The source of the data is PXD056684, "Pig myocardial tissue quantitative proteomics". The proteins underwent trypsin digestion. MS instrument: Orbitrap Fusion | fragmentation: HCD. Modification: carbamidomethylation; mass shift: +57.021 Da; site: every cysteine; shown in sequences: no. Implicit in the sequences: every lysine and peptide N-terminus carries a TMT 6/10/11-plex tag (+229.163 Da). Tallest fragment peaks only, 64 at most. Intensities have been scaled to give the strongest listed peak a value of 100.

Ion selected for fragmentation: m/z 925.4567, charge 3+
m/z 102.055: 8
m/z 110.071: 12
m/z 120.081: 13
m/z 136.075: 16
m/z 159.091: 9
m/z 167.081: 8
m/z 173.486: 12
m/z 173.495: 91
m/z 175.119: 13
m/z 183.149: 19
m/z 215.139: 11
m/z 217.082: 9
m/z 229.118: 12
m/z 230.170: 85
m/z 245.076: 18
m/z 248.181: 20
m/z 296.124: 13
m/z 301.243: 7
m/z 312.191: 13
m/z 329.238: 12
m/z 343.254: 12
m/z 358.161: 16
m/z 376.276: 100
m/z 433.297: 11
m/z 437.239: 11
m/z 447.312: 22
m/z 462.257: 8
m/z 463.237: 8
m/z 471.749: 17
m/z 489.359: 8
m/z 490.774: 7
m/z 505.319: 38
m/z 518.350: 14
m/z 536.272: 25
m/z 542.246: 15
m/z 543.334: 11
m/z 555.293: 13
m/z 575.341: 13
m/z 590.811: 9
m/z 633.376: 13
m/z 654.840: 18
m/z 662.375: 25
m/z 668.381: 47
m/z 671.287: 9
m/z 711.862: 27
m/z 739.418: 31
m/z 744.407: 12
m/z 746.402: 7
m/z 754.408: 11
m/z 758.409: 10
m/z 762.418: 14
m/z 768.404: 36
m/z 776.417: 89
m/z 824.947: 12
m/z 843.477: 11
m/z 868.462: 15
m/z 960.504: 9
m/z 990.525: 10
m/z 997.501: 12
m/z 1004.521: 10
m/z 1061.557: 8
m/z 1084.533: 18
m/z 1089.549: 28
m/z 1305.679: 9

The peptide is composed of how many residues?
Residues: 20.

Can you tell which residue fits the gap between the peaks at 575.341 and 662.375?
The interval measures 87.034 and matches serine (S), residue mass 87.032.

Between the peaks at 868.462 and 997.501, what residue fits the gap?
Delta = 129.039; match: glutamate (E) (residue mass 129.043).

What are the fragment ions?
E immonium at 102.055, Y immonium at 136.075, whole tag at 230.170, int ELD at 358.161, y_1 at 376.276, b_2 at 462.257, y_2 at 505.319, int PSELD at 542.246, b_3 at 575.341, b_4 at 662.375, y_3 at 668.381, int PSELDE at 671.287, y_4 at 739.418, b_5-H2O at 758.409, b_5 at 776.417, y_5 at 868.462, b_7 at 960.504, y_6 at 997.501, y_7 at 1084.533, b_8 at 1089.549

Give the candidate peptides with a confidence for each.
MTLSNPSELDELMSEEAYEK
Estimated probability: 99%

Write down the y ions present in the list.
y1, y2, y3, y4, y5, y6 and y7.

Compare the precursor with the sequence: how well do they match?
A theoretical m/z of 925.4554 puts the error at +1.4 ppm.

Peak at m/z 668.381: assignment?
m/z 668.381 is labelled y_3, which refers to the last 3 residues (YEK), charge 1+.

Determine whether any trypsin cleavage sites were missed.
There are none.